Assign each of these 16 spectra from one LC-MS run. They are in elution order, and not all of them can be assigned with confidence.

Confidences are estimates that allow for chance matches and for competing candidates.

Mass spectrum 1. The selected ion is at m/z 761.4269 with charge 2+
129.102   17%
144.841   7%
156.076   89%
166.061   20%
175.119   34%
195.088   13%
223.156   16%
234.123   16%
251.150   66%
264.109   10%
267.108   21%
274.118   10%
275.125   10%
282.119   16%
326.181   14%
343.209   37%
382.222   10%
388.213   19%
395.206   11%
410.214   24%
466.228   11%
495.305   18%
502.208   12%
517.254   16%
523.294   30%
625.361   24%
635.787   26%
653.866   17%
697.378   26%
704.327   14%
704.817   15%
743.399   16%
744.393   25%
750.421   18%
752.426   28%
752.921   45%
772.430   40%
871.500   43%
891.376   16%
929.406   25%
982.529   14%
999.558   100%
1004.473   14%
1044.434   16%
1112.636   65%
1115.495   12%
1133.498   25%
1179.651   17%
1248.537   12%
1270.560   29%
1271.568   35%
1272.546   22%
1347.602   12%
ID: KSGHLQVNTTLPAR, probability 99%
Fragment annotation:
129.102   17% "none"
144.841   7% "none"
156.076   89% "none"
166.061   20% "none"
175.119   34% "y(1)"
195.088   13% "internal GH"
223.156   16% "internal HL-CO"
234.123   16% "none"
251.150   66% "internal HL"
264.109   10% "internal SGH-H2O"
267.108   21% "none"
274.118   10% "none"
275.125   10% "none"
282.119   16% "internal SGH"
326.181   14% "y(3)-NH3"
343.209   37% "y(3)"
382.222   10% "a(4)"
388.213   19% "none"
395.206   11% "internal SGHL"
410.214   24% "b(4)"
466.228   11% "none"
495.305   18% "a(5)"
502.208   12% "none"
517.254   16% "none"
523.294   30% "b(5)"
625.361   24% "y(11) 2+"
635.787   26% "none"
653.866   17% "y(12) 2+"
697.378   26% "y(13) 2+"
704.327   14% "none"
704.817   15% "none"
743.399   16% "none"
744.393   25% "none"
750.421   18% "b(7)"
752.426   28% "p-H2O 2+"
752.921   45% "p-NH3 2+"
772.430   40% "y(7)"
871.500   43% "y(8)"
891.376   16% "none"
929.406   25% "none"
982.529   14% "y(9)-NH3"
999.558   100% "y(9)"
1004.473   14% "none"
1044.434   16% "none"
1112.636   65% "y(10)"
1115.495   12% "none"
1133.498   25% "none"
1179.651   17% "b(11)"
1248.537   12% "none"
1270.560   29% "none"
1271.568   35% "none"
1272.546   22% "none"
1347.602   12% "none"

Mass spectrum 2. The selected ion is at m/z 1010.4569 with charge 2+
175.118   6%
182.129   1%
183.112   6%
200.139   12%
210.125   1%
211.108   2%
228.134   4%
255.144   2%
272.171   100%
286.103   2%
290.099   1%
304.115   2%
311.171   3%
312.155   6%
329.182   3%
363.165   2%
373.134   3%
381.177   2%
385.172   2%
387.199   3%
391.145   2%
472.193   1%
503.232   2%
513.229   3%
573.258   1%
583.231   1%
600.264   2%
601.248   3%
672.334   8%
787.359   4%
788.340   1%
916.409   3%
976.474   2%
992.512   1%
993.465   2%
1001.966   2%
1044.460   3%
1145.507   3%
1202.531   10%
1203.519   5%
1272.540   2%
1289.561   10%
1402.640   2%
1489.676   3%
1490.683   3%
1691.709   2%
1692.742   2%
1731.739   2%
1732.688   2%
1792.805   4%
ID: QVTSN[+0.9840]SLSGTQEDGLDDPR, probability 95%
Fragment annotation:
175.118   6% "y(1)"
182.129   1% "none"
183.112   6% "none"
200.139   12% "a(2)"
210.125   1% "b(2)-H2O"
211.108   2% "b(2)-NH3"
228.134   4% "b(2)"
255.144   2% "y(2)-NH3"
272.171   100% "y(2)"
286.103   2% "internal TSN[+0.9840]-H2O"
290.099   1% "internal SN[+0.9840]S"
304.115   2% "internal TSN[+0.9840]"
311.171   3% "b(3)-H2O"
312.155   6% "b(3)-NH3"
329.182   3% "b(3)"
363.165   2% "none"
373.134   3% "internal QED"
381.177   2% "none"
385.172   2% "none"
387.199   3% "y(3)"
391.145   2% "internal TSN[+0.9840]S"
472.193   1% "none"
503.232   2% "none"
513.229   3% "b(5)-H2O"
573.258   1% "y(10) 2+"
583.231   1% "none"
600.264   2% "b(6)-H2O"
601.248   3% "b(6)-NH3"
672.334   8% "y(6)"
787.359   4% "y(7)"
788.340   1% "none"
916.409   3% "y(8)"
976.474   2% "none"
992.512   1% "none"
993.465   2% "none"
1001.966   2% "none"
1044.460   3% "y(9)"
1145.507   3% "y(10)"
1202.531   10% "y(11)"
1203.519   5% "none"
1272.540   2% "y(12)-NH3"
1289.561   10% "y(12)"
1402.640   2% "y(13)"
1489.676   3% "y(14)"
1490.683   3% "y(14) iso1"
1691.709   2% "none"
1692.742   2% "none"
1731.739   2% "none"
1732.688   2% "none"
1792.805   4% "none"

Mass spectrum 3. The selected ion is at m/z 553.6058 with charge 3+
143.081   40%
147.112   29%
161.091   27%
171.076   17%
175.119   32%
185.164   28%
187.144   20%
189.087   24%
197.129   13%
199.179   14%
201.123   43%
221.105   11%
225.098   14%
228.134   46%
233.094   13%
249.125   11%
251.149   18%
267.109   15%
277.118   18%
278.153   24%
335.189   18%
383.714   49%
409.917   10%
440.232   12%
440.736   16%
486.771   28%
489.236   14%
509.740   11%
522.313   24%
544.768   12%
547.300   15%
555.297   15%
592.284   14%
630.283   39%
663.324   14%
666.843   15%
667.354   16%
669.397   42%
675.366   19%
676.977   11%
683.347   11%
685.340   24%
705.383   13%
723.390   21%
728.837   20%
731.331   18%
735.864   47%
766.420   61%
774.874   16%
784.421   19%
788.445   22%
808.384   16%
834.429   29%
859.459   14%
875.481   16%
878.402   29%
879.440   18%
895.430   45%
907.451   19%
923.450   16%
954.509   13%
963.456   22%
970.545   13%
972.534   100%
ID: STTMEHPSLGQLSE[+14.0157]K, probability 85%
Fragment annotation:
143.081   40% "none"
147.112   29% "y(1)"
161.091   27% "a(2)"
171.076   17% "b(2)-H2O"
175.119   32% "none"
185.164   28% "none"
187.144   20% "none"
189.087   24% "b(2)"
197.129   13% "none"
199.179   14% "none"
201.123   43% "none"
221.105   11% "none"
225.098   14% "none"
228.134   46% "none"
233.094   13% "none"
249.125   11% "none"
251.149   18% "none"
267.109   15% "none"
277.118   18% "none"
278.153   24% "none"
335.189   18% "none"
383.714   49% "none"
409.917   10% "none"
440.232   12% "none"
440.736   16% "none"
486.771   28% "y(9) 2+"
489.236   14% "none"
509.740   11% "none"
522.313   24% "none"
544.768   12% "none"
547.300   15% "none"
555.297   15% "y(10) 2+"
592.284   14% "none"
630.283   39% "none"
663.324   14% "none"
666.843   15% "none"
667.354   16% "none"
669.397   42% "none"
675.366   19% "y(6)"
676.977   11% "none"
683.347   11% "none"
685.340   24% "y(12) 2+"
705.383   13% "none"
723.390   21% "none"
728.837   20% "none"
731.331   18% "none"
735.864   47% "y(13) 2+"
766.420   61% "none"
774.874   16% "none"
784.421   19% "none"
788.445   22% "y(7)"
808.384   16% "none"
834.429   29% "none"
859.459   14% "none"
875.481   16% "y(8)"
878.402   29% "none"
879.440   18% "none"
895.430   45% "none"
907.451   19% "none"
923.450   16% "none"
954.509   13% "none"
963.456   22% "none"
970.545   13% "none"
972.534   100% "y(9)"

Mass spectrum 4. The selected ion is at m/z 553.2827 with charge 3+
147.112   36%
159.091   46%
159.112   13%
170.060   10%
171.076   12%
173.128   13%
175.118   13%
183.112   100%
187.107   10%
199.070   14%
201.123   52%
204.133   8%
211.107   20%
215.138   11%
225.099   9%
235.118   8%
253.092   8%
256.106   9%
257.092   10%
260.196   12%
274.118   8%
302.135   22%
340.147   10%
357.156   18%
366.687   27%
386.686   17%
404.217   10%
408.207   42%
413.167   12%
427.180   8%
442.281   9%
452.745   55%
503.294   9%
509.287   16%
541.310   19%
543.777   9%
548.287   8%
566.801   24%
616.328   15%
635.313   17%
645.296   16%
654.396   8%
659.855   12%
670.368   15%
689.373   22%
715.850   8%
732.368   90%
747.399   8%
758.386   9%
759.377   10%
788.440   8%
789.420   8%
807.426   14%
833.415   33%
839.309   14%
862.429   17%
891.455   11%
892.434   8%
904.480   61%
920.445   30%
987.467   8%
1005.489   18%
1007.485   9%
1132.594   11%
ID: EVE[-18.0106]SVDLPHC[+57.0215]HLIK, probability 40%; or E[-18.0106]VESVDLPHC[+57.0215]HLIK, probability 40%; or EVES[-18.0106]VDLPHC[+57.0215]HLIK, probability 10%
Fragment annotation for the first candidate:
147.112   36% "y(1)"
159.091   46% "none"
159.112   13% "none"
170.060   10% "none"
171.076   12% "none"
173.128   13% "none"
175.118   13% "none"
183.112   100% "none"
187.107   10% "none"
199.070   14% "none"
201.123   52% "a(2)"
204.133   8% "none"
211.107   20% "b(2)-H2O"
215.138   11% "none"
225.099   9% "none"
235.118   8% "none"
253.092   8% "none"
256.106   9% "none"
257.092   10% "none"
260.196   12% "y(2)"
274.118   8% "none"
302.135   22% "internal SVD"
340.147   10% "b(3)"
357.156   18% "none"
366.687   27% "none"
386.686   17% "none"
404.217   10% "y(6) 2+"
408.207   42% "none"
413.167   12% "internal E[-18.0106]SVD"
427.180   8% "b(4)"
442.281   9% "none"
452.745   55% "y(7) 2+"
503.294   9% "none"
509.287   16% "y(8) 2+"
541.310   19% "none"
543.777   9% "none"
548.287   8% "none"
566.801   24% "y(9) 2+"
616.328   15% "y(10) 2+"
635.313   17% "none"
645.296   16% "none"
654.396   8% "none"
659.855   12% "y(11) 2+"
670.368   15% "y(5)"
689.373   22% "none"
715.850   8% "none"
732.368   90% "none"
747.399   8% "none"
758.386   9% "none"
759.377   10% "none"
788.440   8% "none"
789.420   8% "none"
807.426   14% "y(6)"
833.415   33% "none"
839.309   14% "none"
862.429   17% "none"
891.455   11% "none"
892.434   8% "none"
904.480   61% "y(7)"
920.445   30% "none"
987.467   8% "none"
1005.489   18% "none"
1007.485   9% "none"
1132.594   11% "y(9)"

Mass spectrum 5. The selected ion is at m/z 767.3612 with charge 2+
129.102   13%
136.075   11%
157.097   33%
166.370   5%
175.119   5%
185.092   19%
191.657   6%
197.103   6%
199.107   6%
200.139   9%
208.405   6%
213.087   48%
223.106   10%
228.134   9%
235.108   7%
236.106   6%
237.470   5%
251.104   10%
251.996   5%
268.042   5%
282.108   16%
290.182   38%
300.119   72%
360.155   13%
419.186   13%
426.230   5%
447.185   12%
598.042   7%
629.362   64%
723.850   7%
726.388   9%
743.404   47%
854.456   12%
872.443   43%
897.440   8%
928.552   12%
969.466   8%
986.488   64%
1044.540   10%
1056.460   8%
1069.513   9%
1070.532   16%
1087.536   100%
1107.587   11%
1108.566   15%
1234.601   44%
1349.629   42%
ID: SPDFTNENPLE[+14.0157]TR, probability 45%; or SPDFTNENPLETR[+14.0157], probability 35%
Fragment annotation for the first candidate:
129.102   13% "none"
136.075   11% "none"
157.097   33% "a(2)"
166.370   5% "none"
175.119   5% "y(1)"
185.092   19% "b(2)"
191.657   6% "none"
197.103   6% "none"
199.107   6% "none"
200.139   9% "none"
208.405   6% "none"
213.087   48% "internal PD"
223.106   10% "none"
228.134   9% "none"
235.108   7% "none"
236.106   6% "none"
237.470   5% "none"
251.104   10% "none"
251.996   5% "none"
268.042   5% "none"
282.108   16% "b(3)-H2O"
290.182   38% "none"
300.119   72% "b(3)"
360.155   13% "internal PDF"
419.186   13% "none"
426.230   5% "none"
447.185   12% "b(4)"
598.042   7% "none"
629.362   64% "y(5)"
723.850   7% "y(12) 2+"
726.388   9% "none"
743.404   47% "y(6)"
854.456   12% "none"
872.443   43% "y(7)"
897.440   8% "none"
928.552   12% "none"
969.466   8% "y(8)-NH3"
986.488   64% "y(8)"
1044.540   10% "none"
1056.460   8% "none"
1069.513   9% "y(9)-H2O"
1070.532   16% "none"
1087.536   100% "y(9)"
1107.587   11% "none"
1108.566   15% "none"
1234.601   44% "y(10)"
1349.629   42% "y(11)"

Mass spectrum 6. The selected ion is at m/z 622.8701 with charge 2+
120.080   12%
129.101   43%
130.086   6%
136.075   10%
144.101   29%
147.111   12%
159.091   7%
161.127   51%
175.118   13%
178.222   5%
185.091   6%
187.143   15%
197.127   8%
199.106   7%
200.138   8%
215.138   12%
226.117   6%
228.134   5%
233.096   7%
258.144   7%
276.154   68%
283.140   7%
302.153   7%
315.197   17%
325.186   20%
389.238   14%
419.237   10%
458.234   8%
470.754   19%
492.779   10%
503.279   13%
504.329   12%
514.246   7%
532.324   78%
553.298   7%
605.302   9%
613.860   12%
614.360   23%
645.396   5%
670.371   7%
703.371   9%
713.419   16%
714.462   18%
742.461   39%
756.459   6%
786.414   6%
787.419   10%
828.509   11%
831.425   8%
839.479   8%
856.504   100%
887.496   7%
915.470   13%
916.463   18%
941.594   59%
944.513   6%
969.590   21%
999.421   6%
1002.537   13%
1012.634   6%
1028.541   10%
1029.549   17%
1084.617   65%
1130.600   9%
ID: no confident match

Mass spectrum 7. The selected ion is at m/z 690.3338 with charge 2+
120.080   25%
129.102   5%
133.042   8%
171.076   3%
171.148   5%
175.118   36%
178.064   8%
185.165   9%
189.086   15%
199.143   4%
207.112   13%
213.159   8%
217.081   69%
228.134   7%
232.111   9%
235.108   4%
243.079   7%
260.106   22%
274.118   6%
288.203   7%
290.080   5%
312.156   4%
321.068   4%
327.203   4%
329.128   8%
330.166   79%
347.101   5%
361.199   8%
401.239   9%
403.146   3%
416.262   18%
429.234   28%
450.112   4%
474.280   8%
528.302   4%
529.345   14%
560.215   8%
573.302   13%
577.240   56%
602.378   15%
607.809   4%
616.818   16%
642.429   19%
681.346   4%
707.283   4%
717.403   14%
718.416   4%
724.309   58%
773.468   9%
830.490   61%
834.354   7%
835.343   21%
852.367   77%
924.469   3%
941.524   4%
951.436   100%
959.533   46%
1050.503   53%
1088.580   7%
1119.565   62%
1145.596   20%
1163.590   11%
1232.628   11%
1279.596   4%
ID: SEIVVQFPCSDR, probability 99%
Fragment annotation:
120.080   25% "F immonium"
129.102   5% "none"
133.042   8% "none"
171.076   3% "none"
171.148   5% "internal VV-CO"
175.118   36% "y(1)"
178.064   8% "none"
185.165   9% "internal IV-CO"
189.086   15% "a(2)"
199.143   4% "internal VV"
207.112   13% "none"
213.159   8% "internal IV"
217.081   69% "b(2)"
228.134   7% "internal VQ"
232.111   9% "none"
235.108   4% "none"
243.079   7% "none"
260.106   22% "none"
274.118   6% "none"
288.203   7% "none"
290.080   5% "none"
312.156   4% "b(3)-H2O"
321.068   4% "none"
327.203   4% "internal VVQ"
329.128   8% "none"
330.166   79% "b(3)"
347.101   5% "none"
361.199   8% "none"
401.239   9% "a(4)"
403.146   3% "none"
416.262   18% "none"
429.234   28% "b(4)"
450.112   4% "none"
474.280   8% "none"
528.302   4% "b(5)"
529.345   14% "none"
560.215   8% "y(5)-NH3"
573.302   13% "none"
577.240   56% "y(5)"
602.378   15% "none"
607.809   4% "none"
616.818   16% "none"
642.429   19% "none"
681.346   4% "none"
707.283   4% "y(6)-NH3"
717.403   14% "none"
718.416   4% "none"
724.309   58% "y(6)"
773.468   9% "none"
830.490   61% "none"
834.354   7% "y(7)-H2O"
835.343   21% "y(7)-NH3"
852.367   77% "y(7)"
924.469   3% "none"
941.524   4% "none"
951.436   100% "y(8)"
959.533   46% "none"
1050.503   53% "y(9)"
1088.580   7% "none"
1119.565   62% "none"
1145.596   20% "none"
1163.590   11% "y(10)"
1232.628   11% "none"
1279.596   4% "none"

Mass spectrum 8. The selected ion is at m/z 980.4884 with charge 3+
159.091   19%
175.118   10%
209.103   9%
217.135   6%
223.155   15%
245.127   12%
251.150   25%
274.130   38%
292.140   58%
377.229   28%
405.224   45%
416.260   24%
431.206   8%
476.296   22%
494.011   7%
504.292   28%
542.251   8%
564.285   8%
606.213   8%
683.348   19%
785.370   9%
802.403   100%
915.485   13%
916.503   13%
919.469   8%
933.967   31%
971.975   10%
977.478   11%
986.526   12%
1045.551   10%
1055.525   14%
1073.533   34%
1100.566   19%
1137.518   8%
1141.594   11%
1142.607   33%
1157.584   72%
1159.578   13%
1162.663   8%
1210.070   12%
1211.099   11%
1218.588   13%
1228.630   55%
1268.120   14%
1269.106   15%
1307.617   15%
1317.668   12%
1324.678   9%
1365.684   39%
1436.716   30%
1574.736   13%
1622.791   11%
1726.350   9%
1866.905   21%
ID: GPHLVQSD[-18.0106]GTVPFWAHAGNAIPSSDQIR, probability 50%; or GPHLVQSDGT[-18.0106]VPFWAHAGNAIPSSDQIR, probability 20%; or GPHLVQS[-18.0106]DGTVPFWAHAGNAIPSSDQIR, probability 20%
Fragment annotation for the first candidate:
159.091   19% "W immonium"
175.118   10% "y(1)"
209.103   9% "internal AH"
217.135   6% "internal PF-CO"
223.155   15% "internal HL-CO"
245.127   12% "internal PF"
251.150   25% "internal HL"
274.130   38% "b(3)-H2O"
292.140   58% "b(3)"
377.229   28% "a(4)"
405.224   45% "b(4)"
416.260   24% "y(3)"
431.206   8% "internal PFW"
476.296   22% "a(5)"
494.011   7% "none"
504.292   28% "b(5)"
542.251   8% "internal FWAH"
564.285   8% "none"
606.213   8% "none"
683.348   19% "y(13) 2+"
785.370   9% "y(7)-NH3"
802.403   100% "y(7)"
915.485   13% "y(8)"
916.503   13% "none"
919.469   8% "none"
933.967   31% "y(17) 2+"
971.975   10% "none"
977.478   11% "b(19) 2+"
986.526   12% "y(9)"
1045.551   10% "none"
1055.525   14% "b(11)-H2O"
1073.533   34% "b(11)"
1100.566   19% "y(10)"
1137.518   8% "none"
1141.594   11% "none"
1142.607   33% "none"
1157.584   72% "y(11)"
1159.578   13% "none"
1162.663   8% "none"
1210.070   12% "y(23)-NH3 2+"
1211.099   11% "none"
1218.588   13% "y(23) 2+"
1228.630   55% "y(12)"
1268.120   14% "y(24) 2+"
1269.106   15% "none"
1307.617   15% "none"
1317.668   12% "b(13)"
1324.678   9% "y(25) 2+"
1365.684   39% "y(13)"
1436.716   30% "y(14)"
1574.736   13% "none"
1622.791   11% "y(15)"
1726.350   9% "none"
1866.905   21% "y(17)"

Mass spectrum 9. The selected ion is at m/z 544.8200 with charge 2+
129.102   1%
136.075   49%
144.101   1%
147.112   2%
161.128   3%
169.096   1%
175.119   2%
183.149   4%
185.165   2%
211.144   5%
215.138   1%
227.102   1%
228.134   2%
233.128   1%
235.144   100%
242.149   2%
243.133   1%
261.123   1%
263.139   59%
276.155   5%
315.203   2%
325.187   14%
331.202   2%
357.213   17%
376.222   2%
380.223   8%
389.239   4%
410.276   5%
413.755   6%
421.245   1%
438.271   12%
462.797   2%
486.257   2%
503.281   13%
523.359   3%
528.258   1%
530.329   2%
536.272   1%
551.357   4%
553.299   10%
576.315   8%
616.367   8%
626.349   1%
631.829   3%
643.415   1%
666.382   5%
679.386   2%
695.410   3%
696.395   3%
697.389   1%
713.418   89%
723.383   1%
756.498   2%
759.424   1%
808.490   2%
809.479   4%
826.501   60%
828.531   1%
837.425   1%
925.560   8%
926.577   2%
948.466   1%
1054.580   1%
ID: no peptide assigned

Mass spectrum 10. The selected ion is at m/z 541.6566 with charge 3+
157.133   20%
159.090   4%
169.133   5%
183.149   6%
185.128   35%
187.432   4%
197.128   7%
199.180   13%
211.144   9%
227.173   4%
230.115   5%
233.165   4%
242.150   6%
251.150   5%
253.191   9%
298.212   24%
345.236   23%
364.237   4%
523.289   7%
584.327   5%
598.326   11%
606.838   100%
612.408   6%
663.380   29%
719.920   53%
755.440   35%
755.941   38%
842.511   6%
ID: IALLPLLQAETDR[+14.0157]R, probability 35%
Fragment annotation:
157.133   20% "a(2)"
159.090   4% "none"
169.133   5% "none"
183.149   6% "internal LP-CO"
185.128   35% "b(2)"
187.432   4% "none"
197.128   7% "none"
199.180   13% "internal LL-CO"
211.144   9% "internal LP"
227.173   4% "internal LL"
230.115   5% "none"
233.165   4% "none"
242.150   6% "internal LQ"
251.150   5% "none"
253.191   9% "none"
298.212   24% "b(3)"
345.236   23% "y(2)"
364.237   4% "none"
523.289   7% "none"
584.327   5% "none"
598.326   11% "y(10)-NH3 2+"
606.838   100% "y(10) 2+"
612.408   6% "none"
663.380   29% "y(11) 2+"
719.920   53% "y(12) 2+"
755.440   35% "y(13) 2+"
755.941   38% "y(13) 2+ iso1"
842.511   6% "none"

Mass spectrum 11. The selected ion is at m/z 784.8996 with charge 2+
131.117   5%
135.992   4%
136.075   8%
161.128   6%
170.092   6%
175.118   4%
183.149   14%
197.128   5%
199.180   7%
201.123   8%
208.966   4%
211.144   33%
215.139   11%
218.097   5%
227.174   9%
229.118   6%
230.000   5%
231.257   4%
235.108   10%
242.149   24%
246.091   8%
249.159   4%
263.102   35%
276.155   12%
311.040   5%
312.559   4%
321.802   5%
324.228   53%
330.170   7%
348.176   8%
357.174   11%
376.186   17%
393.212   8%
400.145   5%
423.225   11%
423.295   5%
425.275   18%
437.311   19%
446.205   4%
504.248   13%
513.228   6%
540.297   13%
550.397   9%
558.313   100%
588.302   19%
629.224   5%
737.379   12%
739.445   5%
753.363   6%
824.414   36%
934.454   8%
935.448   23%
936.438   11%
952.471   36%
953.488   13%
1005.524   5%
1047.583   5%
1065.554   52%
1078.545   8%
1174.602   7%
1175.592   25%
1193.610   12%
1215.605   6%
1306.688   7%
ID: unassigned

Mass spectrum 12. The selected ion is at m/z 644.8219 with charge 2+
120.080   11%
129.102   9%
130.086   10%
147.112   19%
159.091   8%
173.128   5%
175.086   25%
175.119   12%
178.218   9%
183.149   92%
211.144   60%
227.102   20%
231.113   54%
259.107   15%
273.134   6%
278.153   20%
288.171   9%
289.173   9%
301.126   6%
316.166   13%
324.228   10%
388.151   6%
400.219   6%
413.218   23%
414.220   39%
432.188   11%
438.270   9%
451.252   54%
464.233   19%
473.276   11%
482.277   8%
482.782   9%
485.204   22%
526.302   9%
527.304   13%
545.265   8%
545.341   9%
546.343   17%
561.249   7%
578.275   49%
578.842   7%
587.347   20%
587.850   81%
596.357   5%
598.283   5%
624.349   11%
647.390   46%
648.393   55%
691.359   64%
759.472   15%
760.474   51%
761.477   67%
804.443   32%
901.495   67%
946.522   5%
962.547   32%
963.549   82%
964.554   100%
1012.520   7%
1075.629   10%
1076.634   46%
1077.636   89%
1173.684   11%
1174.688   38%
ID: [-18.0106]-EFEPLLNWMK, probability 75%
Fragment annotation:
120.080   11% "F immonium"
129.102   9% "y(1)-H2O"
130.086   10% "y(1)-NH3"
147.112   19% "y(1)"
159.091   8% "W immonium"
173.128   5% "none"
175.086   25% "none"
175.119   12% "none"
178.218   9% "none"
183.149   92% "none"
211.144   60% "none"
227.102   20% "none"
231.113   54% "a(2)"
259.107   15% "b(2)"
273.134   6% "none"
278.153   20% "y(2)"
288.171   9% "none"
289.173   9% "none"
301.126   6% "none"
316.166   13% "none"
324.228   10% "internal PLL"
388.151   6% "b(3)"
400.219   6% "none"
413.218   23% "none"
414.220   39% "none"
432.188   11% "none"
438.270   9% "internal PLLN"
451.252   54% "y(7) 2+"
464.233   19% "y(3)"
473.276   11% "none"
482.277   8% "none"
482.782   9% "none"
485.204   22% "b(4)"
526.302   9% "none"
527.304   13% "none"
545.265   8% "none"
545.341   9% "none"
546.343   17% "none"
561.249   7% "y(4)-NH3"
578.275   49% "y(4)"
578.842   7% "none"
587.347   20% "none"
587.850   81% "none"
596.357   5% "none"
598.283   5% "b(5)"
624.349   11% "internal PLLNW"
647.390   46% "none"
648.393   55% "none"
691.359   64% "y(5)"
759.472   15% "none"
760.474   51% "none"
761.477   67% "none"
804.443   32% "y(6)"
901.495   67% "y(7)"
946.522   5% "none"
962.547   32% "none"
963.549   82% "none"
964.554   100% "none"
1012.520   7% "y(8)-H2O"
1075.629   10% "none"
1076.634   46% "none"
1077.636   89% "none"
1173.684   11% "none"
1174.688   38% "none"

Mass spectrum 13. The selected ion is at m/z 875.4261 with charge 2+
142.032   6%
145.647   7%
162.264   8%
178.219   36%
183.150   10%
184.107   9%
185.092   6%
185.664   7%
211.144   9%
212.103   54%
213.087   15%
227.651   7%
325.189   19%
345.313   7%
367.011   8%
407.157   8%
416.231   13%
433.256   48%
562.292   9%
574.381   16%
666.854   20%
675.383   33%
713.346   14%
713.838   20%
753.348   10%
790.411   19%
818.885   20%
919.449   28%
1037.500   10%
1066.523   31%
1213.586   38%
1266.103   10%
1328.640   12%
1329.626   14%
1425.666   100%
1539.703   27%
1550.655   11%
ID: IPNPDFFEDLEPFR[+14.0157], probability 85%
Fragment annotation:
142.032   6% "none"
145.647   7% "none"
162.264   8% "none"
178.219   36% "none"
183.150   10% "a(2)"
184.107   9% "internal PN-CO"
185.092   6% "internal PD-CO"
185.664   7% "none"
211.144   9% "b(2)"
212.103   54% "internal PN"
213.087   15% "internal PD"
227.651   7% "none"
325.189   19% "b(3)"
345.313   7% "none"
367.011   8% "none"
407.157   8% "none"
416.231   13% "y(3)-NH3"
433.256   48% "y(3)"
562.292   9% "y(4)"
574.381   16% "none"
666.854   20% "none"
675.383   33% "y(5)"
713.346   14% "y(11) 2+"
713.838   20% "none"
753.348   10% "none"
790.411   19% "y(6)"
818.885   20% "y(13) 2+"
919.449   28% "y(7)"
1037.500   10% "none"
1066.523   31% "y(8)"
1213.586   38% "y(9)"
1266.103   10% "none"
1328.640   12% "none"
1329.626   14% "none"
1425.666   100% "y(11)"
1539.703   27% "y(12)"
1550.655   11% "none"

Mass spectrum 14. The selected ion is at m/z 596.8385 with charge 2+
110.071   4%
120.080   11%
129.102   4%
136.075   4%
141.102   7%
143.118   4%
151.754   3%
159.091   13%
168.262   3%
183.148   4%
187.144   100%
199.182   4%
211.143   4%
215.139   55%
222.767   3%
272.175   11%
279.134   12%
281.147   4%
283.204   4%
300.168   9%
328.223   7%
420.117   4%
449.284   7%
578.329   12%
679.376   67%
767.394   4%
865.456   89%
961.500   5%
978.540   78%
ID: TLLWTELFR[+14.0157], probability 80%; or TLLWTE[+14.0157]LFR, probability 10%
Fragment annotation for the first candidate:
110.071   4% "none"
120.080   11% "F immonium"
129.102   4% "none"
136.075   4% "none"
141.102   7% "none"
143.118   4% "none"
151.754   3% "none"
159.091   13% "W immonium"
168.262   3% "none"
183.148   4% "none"
187.144   100% "a(2)"
199.182   4% "none"
211.143   4% "none"
215.139   55% "b(2)"
222.767   3% "none"
272.175   11% "internal LW-CO"
279.134   12% "none"
281.147   4% "none"
283.204   4% "none"
300.168   9% "internal LW"
328.223   7% "b(3)"
420.117   4% "none"
449.284   7% "y(3)"
578.329   12% "y(4)"
679.376   67% "y(5)"
767.394   4% "none"
865.456   89% "y(6)"
961.500   5% "none"
978.540   78% "y(7)"

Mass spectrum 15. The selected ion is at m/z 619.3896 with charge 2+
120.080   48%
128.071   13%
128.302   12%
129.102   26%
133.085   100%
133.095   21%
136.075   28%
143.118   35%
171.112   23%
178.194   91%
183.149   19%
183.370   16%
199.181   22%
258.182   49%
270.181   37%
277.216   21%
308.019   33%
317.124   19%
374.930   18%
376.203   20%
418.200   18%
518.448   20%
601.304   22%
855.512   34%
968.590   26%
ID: VAVLELRKPGR, probability 65%
Fragment annotation:
120.080   48% "none"
128.071   13% "none"
128.302   12% "none"
129.102   26% "none"
133.085   100% "none"
133.095   21% "none"
136.075   28% "none"
143.118   35% "a(2)"
171.112   23% "b(2)"
178.194   91% "none"
183.149   19% "none"
183.370   16% "none"
199.181   22% "none"
258.182   49% "none"
270.181   37% "b(3)"
277.216   21% "none"
308.019   33% "none"
317.124   19% "none"
374.930   18% "none"
376.203   20% "none"
418.200   18% "none"
518.448   20% "none"
601.304   22% "none"
855.512   34% "y(7)"
968.590   26% "y(8)"

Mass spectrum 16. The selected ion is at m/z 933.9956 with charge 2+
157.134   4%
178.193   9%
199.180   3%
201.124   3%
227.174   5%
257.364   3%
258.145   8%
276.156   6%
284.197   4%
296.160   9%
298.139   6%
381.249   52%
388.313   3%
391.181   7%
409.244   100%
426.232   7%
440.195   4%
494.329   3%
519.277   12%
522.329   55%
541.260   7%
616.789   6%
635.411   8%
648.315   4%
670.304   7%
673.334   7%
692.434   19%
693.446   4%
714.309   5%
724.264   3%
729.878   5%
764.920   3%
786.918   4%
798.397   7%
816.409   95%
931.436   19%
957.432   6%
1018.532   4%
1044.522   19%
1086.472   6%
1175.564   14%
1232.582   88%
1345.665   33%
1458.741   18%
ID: [-18.0106]-ELAILLGMLDPAEKDEK, probability 75%
Fragment annotation:
157.134   4% "none"
178.193   9% "none"
199.180   3% "internal IL-CO"
201.124   3% "none"
227.174   5% "internal IL"
257.364   3% "none"
258.145   8% "y(2)-H2O"
276.156   6% "y(2)"
284.197   4% "internal LLG"
296.160   9% "b(3)"
298.139   6% "internal PAE"
381.249   52% "a(4)"
388.313   3% "none"
391.181   7% "y(3)"
409.244   100% "b(4)"
426.232   7% "internal PAEK"
440.195   4% "none"
494.329   3% "none"
519.277   12% "y(4)"
522.329   55% "b(5)"
541.260   7% "internal PAEKD"
616.789   6% "y(11) 2+"
635.411   8% "b(6)"
648.315   4% "y(5)"
670.304   7% "internal PAEKDE"
673.334   7% "y(12) 2+"
692.434   19% "b(7)"
693.446   4% "none"
714.309   5% "none"
724.264   3% "none"
729.878   5% "y(13) 2+"
764.920   3% "none"
786.918   4% "none"
798.397   7% "y(7)-H2O"
816.409   95% "y(7)"
931.436   19% "y(8)"
957.432   6% "none"
1018.532   4% "none"
1044.522   19% "y(9)"
1086.472   6% "none"
1175.564   14% "y(10)"
1232.582   88% "y(11)"
1345.665   33% "y(12)"
1458.741   18% "y(13)"

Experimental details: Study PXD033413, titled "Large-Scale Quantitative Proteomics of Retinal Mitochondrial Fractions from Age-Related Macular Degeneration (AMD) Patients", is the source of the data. organism=Homo sapiens. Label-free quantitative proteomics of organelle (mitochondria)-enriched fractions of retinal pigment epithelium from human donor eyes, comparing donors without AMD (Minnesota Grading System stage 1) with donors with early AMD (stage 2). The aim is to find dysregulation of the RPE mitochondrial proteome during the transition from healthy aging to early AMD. Proteins were subjected to digestion with trypsin. Mass spectrometer used: Orbitrap Fusion Lumos.